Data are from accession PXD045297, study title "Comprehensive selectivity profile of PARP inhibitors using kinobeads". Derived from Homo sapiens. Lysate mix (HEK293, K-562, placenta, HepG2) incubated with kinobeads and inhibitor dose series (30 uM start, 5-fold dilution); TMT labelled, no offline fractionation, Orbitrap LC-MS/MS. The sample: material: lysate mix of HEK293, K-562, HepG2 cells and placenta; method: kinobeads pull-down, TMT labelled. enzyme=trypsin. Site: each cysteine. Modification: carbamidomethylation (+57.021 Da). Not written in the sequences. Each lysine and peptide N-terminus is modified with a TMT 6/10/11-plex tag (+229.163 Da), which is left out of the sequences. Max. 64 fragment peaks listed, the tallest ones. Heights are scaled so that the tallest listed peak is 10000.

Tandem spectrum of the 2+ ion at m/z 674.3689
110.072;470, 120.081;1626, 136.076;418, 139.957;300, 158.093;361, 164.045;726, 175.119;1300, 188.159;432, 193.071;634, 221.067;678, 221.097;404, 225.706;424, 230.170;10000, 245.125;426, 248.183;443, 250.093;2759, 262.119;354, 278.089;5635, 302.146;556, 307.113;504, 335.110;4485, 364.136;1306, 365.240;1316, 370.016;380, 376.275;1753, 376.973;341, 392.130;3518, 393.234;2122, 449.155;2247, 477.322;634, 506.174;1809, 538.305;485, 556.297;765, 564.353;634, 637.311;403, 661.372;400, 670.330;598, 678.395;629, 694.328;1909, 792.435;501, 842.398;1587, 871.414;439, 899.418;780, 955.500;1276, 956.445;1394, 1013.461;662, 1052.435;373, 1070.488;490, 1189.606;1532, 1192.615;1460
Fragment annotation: 376.275: y1 +K; 477.322: y2 +T; 564.353: y3 +S; 678.395: y4 +N; 792.435: y5 +N; 955.500: y6 +Y; 393.234: b1 +Y; 556.297: b2 +Y; 670.330: b3 +N; 871.414: b5 +NS; 661.372: y4-NH3; 365.240: a1; 136.076: Imm-Y; 230.170: cleaved tag
Top candidate: YYNNSTK (very high)
PTMs: only the fixed ones
Theoretical neutral mass: 1346.7236 Da
Intensity explained: 33%
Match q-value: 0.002
Source protein: Tyrosine-protein kinase Lyn (LYN, P07948)
Location: 265-271
Protein's organism: Homo sapiens
Observed mass: 1346.723 Da
Residues the ladder does not order: none